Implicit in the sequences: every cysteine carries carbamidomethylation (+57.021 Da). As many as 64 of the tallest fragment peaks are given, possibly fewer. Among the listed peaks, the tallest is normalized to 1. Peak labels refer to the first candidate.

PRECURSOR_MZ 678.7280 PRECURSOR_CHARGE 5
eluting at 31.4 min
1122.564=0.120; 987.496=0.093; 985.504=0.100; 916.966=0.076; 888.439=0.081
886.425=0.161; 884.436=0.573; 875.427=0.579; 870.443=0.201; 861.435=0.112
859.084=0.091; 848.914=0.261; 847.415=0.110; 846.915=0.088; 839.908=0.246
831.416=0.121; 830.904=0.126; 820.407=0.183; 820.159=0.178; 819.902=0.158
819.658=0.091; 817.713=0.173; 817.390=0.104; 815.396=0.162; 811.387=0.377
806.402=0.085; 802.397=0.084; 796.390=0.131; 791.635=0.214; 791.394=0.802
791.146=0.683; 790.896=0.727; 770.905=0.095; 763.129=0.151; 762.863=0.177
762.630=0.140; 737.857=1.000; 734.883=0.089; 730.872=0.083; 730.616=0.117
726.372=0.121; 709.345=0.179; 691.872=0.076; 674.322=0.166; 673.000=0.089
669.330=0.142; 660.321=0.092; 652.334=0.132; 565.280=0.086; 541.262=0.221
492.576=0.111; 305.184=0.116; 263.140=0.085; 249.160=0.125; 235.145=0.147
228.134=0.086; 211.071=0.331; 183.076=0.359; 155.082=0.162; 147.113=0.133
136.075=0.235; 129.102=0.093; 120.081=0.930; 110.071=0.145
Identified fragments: 737.857: y14 2+; 120.081: Imm-F; 811.387: y15 2+; 136.075: Imm-Y; 541.262: y15 3+; 709.345: y13 2+; 815.396: y7; 886.425: y8; 110.071: Imm-H; 147.113: y1; 652.334: y6; 1122.564: y10; 305.184: y3; 847.415: y16 2+ M+1; 985.504: y9; 129.102: y1-H2O; 859.084: b24 3+; 846.915: y16 2+; 802.397: b22 3+
Candidate sequences:
* [+43.0058]-ADLESQRQVPRSEASAFGASHHVAYFEASAK (probable, 90%)
Modifications: carbamylation on the N-terminus; Formula: C146H221N45O49; Monoisotopic mass: 3388.6185 Da; Precursor mass error: -4.4 ppm; Precursor neutral mass: 3388.604 Da; Order not shown by the fragments: A1-S15, A19-H21, F26-A28, S29-A30

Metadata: Sample from Homo sapiens. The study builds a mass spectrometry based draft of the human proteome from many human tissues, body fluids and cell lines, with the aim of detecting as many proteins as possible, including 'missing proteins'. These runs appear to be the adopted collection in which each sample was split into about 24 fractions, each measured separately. Digestion of the proteins employed trypsin. Fragment ions were generated by HCD.